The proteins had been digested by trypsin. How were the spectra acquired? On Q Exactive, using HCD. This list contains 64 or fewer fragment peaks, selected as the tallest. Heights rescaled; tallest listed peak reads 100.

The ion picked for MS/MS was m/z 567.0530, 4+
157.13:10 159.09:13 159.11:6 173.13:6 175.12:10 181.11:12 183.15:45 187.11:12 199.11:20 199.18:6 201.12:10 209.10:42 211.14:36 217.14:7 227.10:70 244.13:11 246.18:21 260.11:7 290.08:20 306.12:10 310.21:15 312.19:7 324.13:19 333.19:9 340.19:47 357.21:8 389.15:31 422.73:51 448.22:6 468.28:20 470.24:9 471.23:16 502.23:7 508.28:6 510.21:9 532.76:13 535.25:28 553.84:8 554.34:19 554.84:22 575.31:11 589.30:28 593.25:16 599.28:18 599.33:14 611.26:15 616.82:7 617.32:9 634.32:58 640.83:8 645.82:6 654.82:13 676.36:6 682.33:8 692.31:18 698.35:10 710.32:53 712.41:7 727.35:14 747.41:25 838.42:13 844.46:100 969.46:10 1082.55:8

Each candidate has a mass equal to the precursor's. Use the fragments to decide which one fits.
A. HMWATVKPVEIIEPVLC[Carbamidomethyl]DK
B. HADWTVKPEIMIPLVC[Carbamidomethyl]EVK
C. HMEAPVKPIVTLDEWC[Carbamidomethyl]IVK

The answer is HADWTVKPEIMIPLVC[Carbamidomethyl]EVK, option B. Count of matched b and y ions: 2 for A, 15 for B and 1 for C.

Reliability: 0.99
Peak identities:
246.18  y2
535.25  y4
634.32  y5
747.41  y6
844.46  y7
422.73  y7 2+
209.10  b2
324.13  b3
510.21  b4
611.26  b5
710.32  b6
838.42  b7
532.76  b9 2+
589.30  b10 2+
654.82  b11 2+
357.21  y3-H2O
306.12  b3-H2O
593.25  b5-H2O
692.31  b6-H2O
645.82  b11-H2O 2+
181.11  a2
682.33  a6
173.13  int(TV-CO)
183.15  int(IP-CO)
199.11  int(PE-CO)
201.12  int(TV)
211.14  int(IP)
227.10  int(PE)
260.11  int(VC[Carbamidomethyl])
290.08  int(C[Carbamidomethyl]E)
310.21  int(PLV)
340.19  int(PEI)
389.15  int(VC[Carbamidomethyl]E)
468.28  int(KPEI)
470.24  int(PLVC[Carbamidomethyl])
471.23  int(PEIM)
502.23  int(DWTV)
698.35  int(PLVC[Carbamidomethyl]EV)
159.09  imm. W